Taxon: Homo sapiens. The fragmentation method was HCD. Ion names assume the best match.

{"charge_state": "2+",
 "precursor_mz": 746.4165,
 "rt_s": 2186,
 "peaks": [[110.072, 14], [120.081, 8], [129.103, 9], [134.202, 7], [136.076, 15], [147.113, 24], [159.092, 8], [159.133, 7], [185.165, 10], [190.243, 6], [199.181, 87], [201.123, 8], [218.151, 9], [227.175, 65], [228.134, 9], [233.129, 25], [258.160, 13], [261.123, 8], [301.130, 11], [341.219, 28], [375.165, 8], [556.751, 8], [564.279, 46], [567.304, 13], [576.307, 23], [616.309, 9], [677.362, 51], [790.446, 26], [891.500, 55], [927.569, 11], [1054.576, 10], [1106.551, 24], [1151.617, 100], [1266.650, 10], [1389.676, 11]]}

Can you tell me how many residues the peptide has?
Number of residues: 13.

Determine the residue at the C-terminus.
Lysine (K).

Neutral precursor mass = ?
First m/z − 1.00728, then × 2: 1490.818 Da.

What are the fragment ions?
147.113 → y1 +K
218.151 → y2 +A
564.279 → y5 +SC[+57.0215]V
677.362 → y6 +L
790.446 → y7 +I
891.500 → y8 +T
1054.576 → y9 +Y
1151.617 → y10 +P
576.307 → y10++
227.175 → b2 +LL
341.219 → b3 +N
129.103 → y1-H2O
201.123 → y2-NH3
567.304 → y10-H2O++
199.181 → a2
228.134 → int. LN
233.129 → int. PY-CO
261.123 → int. PY
375.165 → int. NPY
136.076 → immonium Y

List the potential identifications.
LLNPYTILSC[+57.0215]VAK (high)

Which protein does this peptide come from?
GPI-anchor transamidase component PIGU (PIGU, Q9H490), residues 145 to 157.

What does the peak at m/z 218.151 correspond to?
You are looking at y2 at m/z 218.151, which corresponds to the last 2 residues (AK), charge 1+.

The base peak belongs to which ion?
Assignment for m/z 1151.617: y10, i.e. the last 10 residues (PYTILSCVAK), charge 1+.

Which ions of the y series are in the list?
y1, y2, y5, y6, y7, y8, y9 and y10.